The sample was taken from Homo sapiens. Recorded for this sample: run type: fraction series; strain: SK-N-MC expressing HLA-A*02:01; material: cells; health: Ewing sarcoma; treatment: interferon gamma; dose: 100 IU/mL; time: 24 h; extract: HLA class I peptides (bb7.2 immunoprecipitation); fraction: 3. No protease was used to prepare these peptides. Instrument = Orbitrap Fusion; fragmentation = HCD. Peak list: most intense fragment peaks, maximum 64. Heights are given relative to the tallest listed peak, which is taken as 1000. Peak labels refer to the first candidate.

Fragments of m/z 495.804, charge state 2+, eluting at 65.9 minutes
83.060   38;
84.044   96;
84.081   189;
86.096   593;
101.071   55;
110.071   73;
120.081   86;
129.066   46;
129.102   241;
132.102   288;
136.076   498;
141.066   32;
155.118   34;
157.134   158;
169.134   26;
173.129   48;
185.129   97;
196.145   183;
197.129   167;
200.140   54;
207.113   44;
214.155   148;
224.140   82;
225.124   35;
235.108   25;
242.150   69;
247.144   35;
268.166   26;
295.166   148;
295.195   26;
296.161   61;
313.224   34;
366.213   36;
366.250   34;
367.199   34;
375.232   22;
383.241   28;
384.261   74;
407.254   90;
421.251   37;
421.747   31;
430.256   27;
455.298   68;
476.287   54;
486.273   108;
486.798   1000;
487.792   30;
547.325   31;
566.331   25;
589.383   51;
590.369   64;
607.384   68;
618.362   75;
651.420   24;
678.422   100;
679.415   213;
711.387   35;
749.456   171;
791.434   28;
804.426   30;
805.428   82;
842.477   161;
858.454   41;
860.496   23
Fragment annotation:
  132.102 y1+ +L
  295.166 y2+ +Y
  607.384 y5+ +KLA
  678.422 y6+ +A
  749.456 y7+ +A
  375.232 y7++
  242.150 b2+ +QL
  430.256 b8++
  224.140 b2-H2O+
  225.124 b2-NH3+
  296.161 b3-NH3+
  366.213 b4-H2O+
  367.199 b4-NH3+
  679.415 b7-NH3+
  842.477 b8-NH3+
  421.251 b8-H2O++
  421.747 b8-NH3++
  101.071 a1+
  214.155 a2+
  486.798 precursor-H2O++
  157.134 internal LA-CO
  185.129 internal LA
  200.140 internal AK
  207.113 internal AY-CO
  235.108 internal AY
  313.224 internal AKL
  384.261 internal LAAK
  476.287 internal KLAY
  84.044 imm. Q-NH3
  84.081 imm. K-NH3
  86.096 imm. L/I
  136.076 imm. Y
ID: QLAAKLAYL 98%
PTMs: none | Intensity explained: 71% | Cleavages seen: 5 of 8 | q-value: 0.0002 | Neutral mass: 989.593 Da | Residues whose order the peaks leave open: Q1-L2, K5-A7